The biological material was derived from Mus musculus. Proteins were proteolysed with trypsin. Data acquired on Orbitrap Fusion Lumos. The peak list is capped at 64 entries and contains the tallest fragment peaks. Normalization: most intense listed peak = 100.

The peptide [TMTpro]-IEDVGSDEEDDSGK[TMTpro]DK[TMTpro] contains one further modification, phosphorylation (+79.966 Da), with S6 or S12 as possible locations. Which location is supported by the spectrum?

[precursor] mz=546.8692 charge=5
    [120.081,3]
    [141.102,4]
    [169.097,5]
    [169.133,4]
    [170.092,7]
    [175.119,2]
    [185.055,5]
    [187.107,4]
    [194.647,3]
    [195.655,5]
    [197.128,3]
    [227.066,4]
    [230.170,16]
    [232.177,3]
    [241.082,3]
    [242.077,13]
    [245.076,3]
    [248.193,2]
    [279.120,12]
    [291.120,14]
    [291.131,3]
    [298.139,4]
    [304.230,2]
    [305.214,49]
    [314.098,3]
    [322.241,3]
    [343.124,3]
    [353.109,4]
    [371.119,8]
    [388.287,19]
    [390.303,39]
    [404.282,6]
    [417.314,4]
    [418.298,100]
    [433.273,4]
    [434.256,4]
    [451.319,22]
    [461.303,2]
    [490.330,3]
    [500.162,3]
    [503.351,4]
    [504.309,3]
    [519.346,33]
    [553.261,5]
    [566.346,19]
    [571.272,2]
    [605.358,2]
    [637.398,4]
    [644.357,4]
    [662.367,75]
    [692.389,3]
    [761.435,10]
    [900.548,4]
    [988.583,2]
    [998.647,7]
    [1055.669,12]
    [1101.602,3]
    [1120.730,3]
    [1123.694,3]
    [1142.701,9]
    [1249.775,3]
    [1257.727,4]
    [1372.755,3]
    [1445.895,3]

On the basis of y_5 at 1142.701, y_6 at 1257.727 and y_7 at 1372.755, the site that fits is S6, not S12. Site assignment: S6 ([TMTpro]-IEDVGS[Phospho]DEEDDSGK[TMTpro]DK[TMTpro]).

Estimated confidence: almost certain
Peak labels: 451.319 is y_1, 566.346 is y_2, 998.647 is y_3, 1055.669 is y_4, 1142.701 is y_5, 1257.727 is y_6, 1372.755 is y_7, 418.298 is b_1, 662.367 is b_3, 761.435 is b_4, 644.357 is b_3-H2O, 390.303 is a_1, 519.346 is a_2, 227.066 is internal ED-H2O, 245.076 is internal ED, 490.330 is internal GK[TMTpro], 605.358 is internal GK[TMTpro]D, 692.389 is internal DSGK[TMTpro], 305.214 is tag ion